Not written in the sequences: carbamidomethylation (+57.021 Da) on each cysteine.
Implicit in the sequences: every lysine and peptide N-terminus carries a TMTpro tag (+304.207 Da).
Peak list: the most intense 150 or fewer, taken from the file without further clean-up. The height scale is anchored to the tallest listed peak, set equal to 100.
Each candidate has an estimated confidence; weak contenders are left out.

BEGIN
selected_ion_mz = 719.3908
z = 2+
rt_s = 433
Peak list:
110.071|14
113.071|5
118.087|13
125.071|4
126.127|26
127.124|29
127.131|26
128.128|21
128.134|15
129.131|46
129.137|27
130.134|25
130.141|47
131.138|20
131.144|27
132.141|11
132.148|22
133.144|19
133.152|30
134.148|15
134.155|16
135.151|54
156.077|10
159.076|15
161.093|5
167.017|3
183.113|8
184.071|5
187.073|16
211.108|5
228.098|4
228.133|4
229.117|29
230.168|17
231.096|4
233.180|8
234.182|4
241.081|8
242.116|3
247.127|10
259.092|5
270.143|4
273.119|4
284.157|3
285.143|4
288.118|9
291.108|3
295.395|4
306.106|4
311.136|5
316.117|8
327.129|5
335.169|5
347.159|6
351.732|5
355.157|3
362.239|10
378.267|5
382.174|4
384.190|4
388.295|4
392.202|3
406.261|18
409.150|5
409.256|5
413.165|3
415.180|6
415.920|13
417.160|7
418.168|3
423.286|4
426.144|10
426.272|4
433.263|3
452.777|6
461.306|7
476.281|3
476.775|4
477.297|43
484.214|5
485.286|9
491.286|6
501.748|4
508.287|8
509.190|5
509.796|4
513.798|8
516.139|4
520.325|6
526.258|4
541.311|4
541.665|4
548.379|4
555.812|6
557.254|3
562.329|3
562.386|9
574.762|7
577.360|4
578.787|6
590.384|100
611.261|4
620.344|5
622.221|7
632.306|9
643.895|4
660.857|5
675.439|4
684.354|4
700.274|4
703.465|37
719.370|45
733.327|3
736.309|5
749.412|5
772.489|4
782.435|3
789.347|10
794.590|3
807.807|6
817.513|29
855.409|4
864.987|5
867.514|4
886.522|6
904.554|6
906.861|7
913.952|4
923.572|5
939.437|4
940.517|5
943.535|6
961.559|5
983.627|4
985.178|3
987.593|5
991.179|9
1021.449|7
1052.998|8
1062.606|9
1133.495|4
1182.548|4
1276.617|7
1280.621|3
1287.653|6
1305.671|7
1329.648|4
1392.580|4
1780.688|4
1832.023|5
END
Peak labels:
- 118.09: y1+
- 247.13: y2+
- 406.26: b1+
- 477.30: b2+
- 590.38: b3+
- 703.47: b4+
- 817.51: b5+
- 904.55: b6+
- 1062.61: b8+
- 229.12: y2-H2O+
- 415.18: y4-H2O+
- 886.52: b6-H2O+
- 987.59: b7-H2O+
- 378.27: a1+
- 562.39: a3+
- 288.12: TGE internal
- 417.16: TGEE internal
- 126.13: reporter ion
- 127.12: reporter ion
- 127.13: reporter ion
- 128.13: reporter ion
- 128.13: reporter ion
- 129.13: reporter ion
- 129.14: reporter ion
- 130.13: reporter ion
- 130.14: reporter ion
- 131.14: reporter ion
- 131.14: reporter ion
- 132.14: reporter ion
- 132.15: reporter ion
- 133.14: reporter ion
- 133.15: reporter ion
- 134.15: reporter ion
- 134.16: reporter ion
- 135.15: reporter ion
Candidate: TALINSTGEEV, probability 99%
Calculated mass: 1436.7683 Da; Observed mass: 1436.767 Da

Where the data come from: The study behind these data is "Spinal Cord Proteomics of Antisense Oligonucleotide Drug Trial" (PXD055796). The sample analysed here came from Homo sapiens. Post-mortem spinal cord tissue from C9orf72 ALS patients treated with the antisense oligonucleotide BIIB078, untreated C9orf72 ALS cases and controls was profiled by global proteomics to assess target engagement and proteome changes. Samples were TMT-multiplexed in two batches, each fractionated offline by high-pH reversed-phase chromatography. Sample conditions: run type: fraction series; material: spinal cord tissue; extract: high-pH reversed-phase peptide fraction; fraction: 56. The peptides come from proteins digested with trypsin. Data were collected with HCD fragmentation on Orbitrap Astral.